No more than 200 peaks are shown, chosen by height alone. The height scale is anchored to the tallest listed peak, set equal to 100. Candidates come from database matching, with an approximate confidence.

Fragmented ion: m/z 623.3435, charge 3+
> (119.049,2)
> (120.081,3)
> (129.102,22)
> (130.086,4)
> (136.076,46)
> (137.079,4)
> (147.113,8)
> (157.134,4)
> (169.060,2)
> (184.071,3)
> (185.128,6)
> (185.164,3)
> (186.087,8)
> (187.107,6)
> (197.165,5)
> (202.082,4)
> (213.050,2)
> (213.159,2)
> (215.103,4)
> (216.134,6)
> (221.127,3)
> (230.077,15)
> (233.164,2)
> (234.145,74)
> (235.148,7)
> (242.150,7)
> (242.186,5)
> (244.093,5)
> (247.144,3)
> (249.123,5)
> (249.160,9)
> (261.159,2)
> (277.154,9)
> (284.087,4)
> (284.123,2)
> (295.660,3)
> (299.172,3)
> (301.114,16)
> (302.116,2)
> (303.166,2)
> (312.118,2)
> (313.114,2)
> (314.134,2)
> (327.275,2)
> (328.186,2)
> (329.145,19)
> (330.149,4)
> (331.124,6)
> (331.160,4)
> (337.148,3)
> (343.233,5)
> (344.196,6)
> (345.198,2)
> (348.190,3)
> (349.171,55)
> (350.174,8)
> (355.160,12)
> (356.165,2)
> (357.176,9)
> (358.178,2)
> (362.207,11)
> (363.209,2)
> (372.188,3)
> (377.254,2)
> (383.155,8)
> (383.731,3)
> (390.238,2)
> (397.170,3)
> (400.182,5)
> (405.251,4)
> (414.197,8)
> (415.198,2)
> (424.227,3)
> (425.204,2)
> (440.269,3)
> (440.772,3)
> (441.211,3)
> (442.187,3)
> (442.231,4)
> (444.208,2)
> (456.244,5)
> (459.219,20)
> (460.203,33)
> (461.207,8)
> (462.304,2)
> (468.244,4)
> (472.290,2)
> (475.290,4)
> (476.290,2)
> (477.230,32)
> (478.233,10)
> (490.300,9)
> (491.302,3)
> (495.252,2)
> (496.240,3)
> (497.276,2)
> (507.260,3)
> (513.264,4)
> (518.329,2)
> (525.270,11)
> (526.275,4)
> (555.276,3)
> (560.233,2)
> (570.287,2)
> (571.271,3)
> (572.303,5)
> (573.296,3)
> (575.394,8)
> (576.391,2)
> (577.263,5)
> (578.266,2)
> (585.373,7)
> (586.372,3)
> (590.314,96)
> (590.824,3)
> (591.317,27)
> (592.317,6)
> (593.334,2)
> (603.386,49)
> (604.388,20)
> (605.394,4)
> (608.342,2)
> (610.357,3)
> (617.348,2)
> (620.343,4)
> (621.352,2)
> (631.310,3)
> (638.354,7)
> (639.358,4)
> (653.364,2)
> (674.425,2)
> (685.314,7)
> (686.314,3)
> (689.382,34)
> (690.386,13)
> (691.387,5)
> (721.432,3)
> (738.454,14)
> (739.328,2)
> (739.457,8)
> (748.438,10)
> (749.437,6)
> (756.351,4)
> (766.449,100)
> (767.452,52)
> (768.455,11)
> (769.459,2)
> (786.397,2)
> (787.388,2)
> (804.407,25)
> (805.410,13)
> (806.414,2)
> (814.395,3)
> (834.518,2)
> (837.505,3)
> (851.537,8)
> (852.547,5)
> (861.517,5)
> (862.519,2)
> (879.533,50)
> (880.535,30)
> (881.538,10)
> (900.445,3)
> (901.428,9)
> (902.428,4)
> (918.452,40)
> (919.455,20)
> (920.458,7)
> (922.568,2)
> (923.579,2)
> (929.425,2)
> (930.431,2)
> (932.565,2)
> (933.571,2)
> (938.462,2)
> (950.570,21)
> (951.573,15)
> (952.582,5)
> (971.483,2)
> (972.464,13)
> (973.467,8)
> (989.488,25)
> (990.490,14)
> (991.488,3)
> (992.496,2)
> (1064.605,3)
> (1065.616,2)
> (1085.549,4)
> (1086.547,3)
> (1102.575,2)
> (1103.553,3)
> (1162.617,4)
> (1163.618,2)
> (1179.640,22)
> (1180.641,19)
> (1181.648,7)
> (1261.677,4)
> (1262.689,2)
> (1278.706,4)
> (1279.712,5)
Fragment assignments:
y1 147.113
y2 234.145
y3 349.171
y4 477.230
y5 590.314
y5++ 295.660
y6 689.382
y7 804.407
y8 918.452
y9 989.488
y9++ 495.252
y10 1102.575
b2 242.186
b3 343.233
b4 490.300
b5 603.386
b6 766.449
b6++ 383.731
b7 879.533
b7++ 440.269
b8 950.570
b9 1064.605
b10 1179.640
b11 1278.706
y1-H2O 129.102
y1-NH3 130.086
y2-H2O 216.134
y3-H2O 331.160
y4-H2O 459.219
y4-NH3 460.203
y5-H2O 572.303
y7-H2O 786.397
y7-NH3 787.388
y8-H2O 900.445
y8-NH3 901.428
y9-H2O 971.483
y9-NH3 972.464
y10-NH3 1085.549
b4-H2O 472.290
b5-H2O 585.373
b6-H2O 748.438
b7-H2O 861.517
b8-H2O 932.565
b10-NH3 1162.617
b11-NH3 1261.677
a4 462.304
a5 575.394
a6 738.454
a7 851.537
internal LA-CO 157.134
internal LA 185.128
internal VI-CO 185.164
internal AN 186.087
internal DV-CO 187.107
internal ND-CO 202.082
internal VI 213.159
internal DV 215.103
internal TF-CO 221.127
internal ND 230.077
internal FL-CO 233.164
internal IQ 242.150
internal QN[Deamidated] 244.093
internal TF 249.123
internal LY-CO 249.160
internal FL 261.159
internal LY 277.154
internal LAN 299.172
internal AND 301.114
internal QN[Deamidated]S-H2O 313.114
internal DVI 328.186
internal NDV 329.145
internal QN[Deamidated]S 331.124
internal LTF-H2O 344.196
internal YLA 348.190
internal IQN[Deamidated] 357.176
internal LTF 362.207
internal LYL 390.238
internal ANDV 400.182
internal LAND 414.197
internal NDVI 442.231
internal IQN[Deamidated]S 444.208
internal DVIQ 456.244
internal LTFL 475.290
internal TFLY 525.270
imm F 120.081
imm Y 136.076
imm Y isotope 137.079
y2 isotope 235.148
internal AND isotope 302.116
internal NDV isotope 330.149
internal LTF-H2O isotope 345.198
y3 isotope 350.174
internal IQN[Deamidated] isotope 358.178
internal LTF isotope 363.209
internal LAND isotope 415.198
b7++ isotope 440.772
y4-NH3 isotope 461.207
internal LTFL isotope 476.290
y4 isotope 478.233
b4 isotope 491.302
internal TFLY isotope 526.275
b5-H2O isotope 586.372
y5 isotope 591.317
y5 2nd isotope 592.317
b5 isotope 604.388
b5 2nd isotope 605.394
y6 isotope 690.386
y6 2nd isotope 691.387
a6 isotope 739.457
b6-H2O isotope 749.437
b6 isotope 767.452
b6 2nd isotope 768.455
b6 3rd isotope 769.459
y7 isotope 805.410
y7 2nd isotope 806.414
a7 isotope 852.547
b7-H2O isotope 862.519
b7 isotope 880.535
b7 2nd isotope 881.538
y8-NH3 isotope 902.428
y8 isotope 919.455
y8 2nd isotope 920.458
b8-H2O isotope 933.571
b8 isotope 951.573
b8 2nd isotope 952.582
y9-NH3 isotope 973.467
y9 isotope 990.490
y9 2nd isotope 991.488
y9 3rd isotope 992.496
b9 isotope 1065.616
y10-NH3 isotope 1086.547
b10-NH3 isotope 1163.618
b10 isotope 1180.641
b10 2nd isotope 1181.648
b11-NH3 isotope 1262.689
b11 isotope 1279.712
Matches:
  KLTFLYLANDVIQN[Deamidated]SK (firm, 99%)
Modifications: deamidation on N14; Formula: C86H138N20O26; Error: -0.2 ppm; Cleavages seen: 14 of 15; Stretches of unproven order: K1-L2

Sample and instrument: The sample under study is from Homo sapiens. Enzyme: trypsin. MS/MS fragmentation: HCD.